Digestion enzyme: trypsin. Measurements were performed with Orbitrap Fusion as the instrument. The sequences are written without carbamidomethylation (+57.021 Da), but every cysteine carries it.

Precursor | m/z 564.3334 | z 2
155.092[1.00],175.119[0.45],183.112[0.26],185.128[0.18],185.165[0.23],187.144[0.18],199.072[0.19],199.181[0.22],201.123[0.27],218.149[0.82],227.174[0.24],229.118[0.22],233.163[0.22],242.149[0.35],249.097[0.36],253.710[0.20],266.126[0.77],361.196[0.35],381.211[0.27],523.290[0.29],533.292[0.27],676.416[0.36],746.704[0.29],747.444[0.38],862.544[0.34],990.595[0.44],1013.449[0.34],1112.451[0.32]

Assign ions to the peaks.
mz,ion
185.128,internal-IA
199.181,internal-LL-CO
201.123,y2-NH3
218.149,y2
227.174,internal-LL
242.149,internal-QL
249.097,b2-NH3
266.126,b2
361.196,b3-H2O
381.211,y3
523.290,y5
676.416,b6
747.444,b7
862.544,y8
990.595,y9

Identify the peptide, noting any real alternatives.
HQLLIAAYAK
Probability correct: 99%